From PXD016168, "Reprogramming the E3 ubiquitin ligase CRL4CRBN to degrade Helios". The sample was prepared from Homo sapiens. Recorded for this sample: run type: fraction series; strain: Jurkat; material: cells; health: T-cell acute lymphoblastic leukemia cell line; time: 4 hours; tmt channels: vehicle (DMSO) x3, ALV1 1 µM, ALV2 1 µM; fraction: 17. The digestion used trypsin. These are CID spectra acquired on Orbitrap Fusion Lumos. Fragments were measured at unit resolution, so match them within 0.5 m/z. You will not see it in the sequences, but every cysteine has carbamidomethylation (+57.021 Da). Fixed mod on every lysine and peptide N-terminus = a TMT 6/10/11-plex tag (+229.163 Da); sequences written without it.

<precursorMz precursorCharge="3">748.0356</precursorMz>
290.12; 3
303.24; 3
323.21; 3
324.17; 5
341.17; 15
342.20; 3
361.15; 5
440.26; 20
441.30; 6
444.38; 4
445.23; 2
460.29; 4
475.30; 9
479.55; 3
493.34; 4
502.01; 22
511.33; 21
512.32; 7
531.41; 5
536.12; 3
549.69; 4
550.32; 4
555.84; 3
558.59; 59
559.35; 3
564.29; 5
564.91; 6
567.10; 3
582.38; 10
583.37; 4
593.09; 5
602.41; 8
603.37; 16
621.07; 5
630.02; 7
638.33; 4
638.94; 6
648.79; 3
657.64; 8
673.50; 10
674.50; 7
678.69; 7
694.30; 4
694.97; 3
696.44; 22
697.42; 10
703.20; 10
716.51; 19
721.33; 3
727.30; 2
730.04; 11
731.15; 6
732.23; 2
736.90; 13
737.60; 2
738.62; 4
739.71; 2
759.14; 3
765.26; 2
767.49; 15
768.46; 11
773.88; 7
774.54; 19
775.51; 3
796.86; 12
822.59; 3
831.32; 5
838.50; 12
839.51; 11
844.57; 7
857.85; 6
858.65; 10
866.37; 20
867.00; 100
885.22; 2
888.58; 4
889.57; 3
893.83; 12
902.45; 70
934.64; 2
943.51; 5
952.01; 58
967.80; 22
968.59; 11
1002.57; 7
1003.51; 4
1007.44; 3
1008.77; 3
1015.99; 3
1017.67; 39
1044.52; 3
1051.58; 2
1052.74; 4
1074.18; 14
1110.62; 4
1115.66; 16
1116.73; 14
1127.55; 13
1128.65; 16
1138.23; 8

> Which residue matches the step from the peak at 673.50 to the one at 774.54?
Gap 101.04: threonine (T), residue mass 101.05.

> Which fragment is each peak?
y3-18 323.21
y3-17 324.17
y3 341.17
y4 440.26
y4 13C 441.30
b2 460.29
y10-18^2 475.30
y5-18 493.34
b8^2 502.01
y5 511.33
y5 13C 512.32
b3 531.41
b9^2 558.59
y6 582.38
y6 13C 583.37
b4 602.41
b5 673.50
y7 696.44
y7 13C 697.42
b11^2 703.20
y8 767.49
b6 774.54
b6 13C 775.51
y9 838.50
b15^2 866.37
b7 888.58
b7 13C 889.57
b8 1002.57
b8 13C 1003.51
b9 1115.66
b9 13C 1116.73
y11 1127.55

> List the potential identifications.
MVAAATNNLCEAANAAVQGH - 0.99

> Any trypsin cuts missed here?
Zero missed sites.

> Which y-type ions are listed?
y3, y4, y5, y6, y7, y8, y9 and y11.

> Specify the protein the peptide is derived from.
Talin-1 (TLN1, Q9Y490), residues 2399 to 2418.

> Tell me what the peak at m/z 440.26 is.
Peak m/z 440.26 -> y4: the last 4 residues (VQGH), charge 1+.